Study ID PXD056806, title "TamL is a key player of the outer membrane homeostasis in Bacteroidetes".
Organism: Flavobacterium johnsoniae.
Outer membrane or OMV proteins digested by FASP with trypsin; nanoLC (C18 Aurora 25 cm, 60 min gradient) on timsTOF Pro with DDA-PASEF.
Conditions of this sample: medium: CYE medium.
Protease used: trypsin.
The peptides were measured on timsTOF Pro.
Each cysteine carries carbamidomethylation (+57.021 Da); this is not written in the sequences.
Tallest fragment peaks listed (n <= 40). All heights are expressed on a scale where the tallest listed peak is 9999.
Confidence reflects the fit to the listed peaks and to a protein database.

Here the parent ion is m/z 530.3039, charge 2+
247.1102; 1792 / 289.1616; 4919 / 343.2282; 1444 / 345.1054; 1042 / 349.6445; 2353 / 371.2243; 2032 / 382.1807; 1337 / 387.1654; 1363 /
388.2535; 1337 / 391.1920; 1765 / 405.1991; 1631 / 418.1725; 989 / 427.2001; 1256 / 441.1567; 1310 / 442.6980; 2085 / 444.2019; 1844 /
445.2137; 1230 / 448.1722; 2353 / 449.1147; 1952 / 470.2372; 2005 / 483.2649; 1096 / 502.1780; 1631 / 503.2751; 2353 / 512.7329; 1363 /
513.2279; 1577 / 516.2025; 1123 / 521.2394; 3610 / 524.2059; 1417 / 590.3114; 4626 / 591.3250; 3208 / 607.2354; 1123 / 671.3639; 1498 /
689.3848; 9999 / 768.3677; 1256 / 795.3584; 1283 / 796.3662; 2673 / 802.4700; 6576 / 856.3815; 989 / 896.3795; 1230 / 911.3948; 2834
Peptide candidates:
  ASVIVSDQLK (very strong, 99%)
Modifications: none
Calculated mass: 1058.5972 Da
Precursor error: -3.7 ppm
Explained intensity: 32%
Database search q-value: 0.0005
Organism: Flavobacterium johnsoniae
Order not shown by the fragments: A1-V3, Q8-K10
Identified fragments: 371.22 is b4 | 388.25 is y3 | 503.28 is y4 | 590.31 is y5 | 671.36 is y6-H2O | 689.38 is y6 | 802.47 is y7